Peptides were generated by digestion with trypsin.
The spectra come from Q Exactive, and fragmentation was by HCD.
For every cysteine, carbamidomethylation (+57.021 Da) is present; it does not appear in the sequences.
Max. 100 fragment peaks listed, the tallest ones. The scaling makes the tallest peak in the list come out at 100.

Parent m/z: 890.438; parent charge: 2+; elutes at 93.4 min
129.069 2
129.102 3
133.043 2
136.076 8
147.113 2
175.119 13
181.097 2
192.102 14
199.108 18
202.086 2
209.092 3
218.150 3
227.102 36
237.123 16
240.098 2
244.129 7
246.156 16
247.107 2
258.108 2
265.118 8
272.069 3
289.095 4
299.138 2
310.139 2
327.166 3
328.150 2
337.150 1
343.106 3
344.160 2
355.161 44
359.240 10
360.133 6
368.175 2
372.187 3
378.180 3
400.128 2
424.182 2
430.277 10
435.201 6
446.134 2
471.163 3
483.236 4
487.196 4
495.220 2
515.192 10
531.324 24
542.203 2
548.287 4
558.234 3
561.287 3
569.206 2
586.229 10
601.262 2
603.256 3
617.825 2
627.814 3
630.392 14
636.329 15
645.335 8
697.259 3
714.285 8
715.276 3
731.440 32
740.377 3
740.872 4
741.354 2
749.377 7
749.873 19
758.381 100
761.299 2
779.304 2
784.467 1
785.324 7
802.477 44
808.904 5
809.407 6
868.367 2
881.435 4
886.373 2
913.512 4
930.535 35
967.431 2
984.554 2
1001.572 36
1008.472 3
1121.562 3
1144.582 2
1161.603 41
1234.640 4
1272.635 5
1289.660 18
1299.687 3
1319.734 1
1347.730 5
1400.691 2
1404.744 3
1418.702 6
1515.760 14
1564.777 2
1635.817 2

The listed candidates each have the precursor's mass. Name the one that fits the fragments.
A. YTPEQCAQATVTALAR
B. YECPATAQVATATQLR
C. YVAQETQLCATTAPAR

A - YTPEQCAQATVTALAR.

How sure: confident
Peak identities: 133.04 (immonium C(cam)), 136.08 (immonium Y), 175.12 (y1), 181.10 (int. TP-H2O), 199.11 (int. TP), 209.09 (int. PE-H2O), 227.10 (int. PE), 237.12 (a2), 240.10 (int. EQ-H2O), 246.16 (y2), 247.11 (b2-H2O), 258.11 (int. EQ), 265.12 (b2), 289.10 (int. QC), 310.14 (int. TPE-H2O), 328.15 (int. TPE), 337.15 (int. PEQ-H2O), 344.16 (b3-H2O), 355.16 (int. PEQ), 359.24 (y3), 360.13 (int. QCA), 372.19 (int. AQAT), 430.28 (y4), 515.19 (int. PEQC), 531.32 (y5), 586.23 (int. PEQCA), 601.26 (b5-H2O), 630.39 (y6), 636.33 (y12-H2O++), 645.34 (y12++), 714.29 (int. PEQCAQ), 731.44 (y7), 749.38 (y14-H2O++), 749.87 (y14-NH3++), 758.38 (y14++), 779.30 (b6), 784.47 (y8-H2O), 802.48 (y8), 808.90 (y15++), 809.41 (y15++ M+1), 881.44 (p-H2O++), 913.51 (y9-NH3), 930.54 (y9), 984.55 (y10-NH3), 1001.57 (y10), 1144.58 (y11-NH3), 1161.60 (y11), 1272.64 (y12-NH3), 1289.66 (y12), 1400.69 (y13-H2O), 1418.70 (y13), 1515.76 (y14)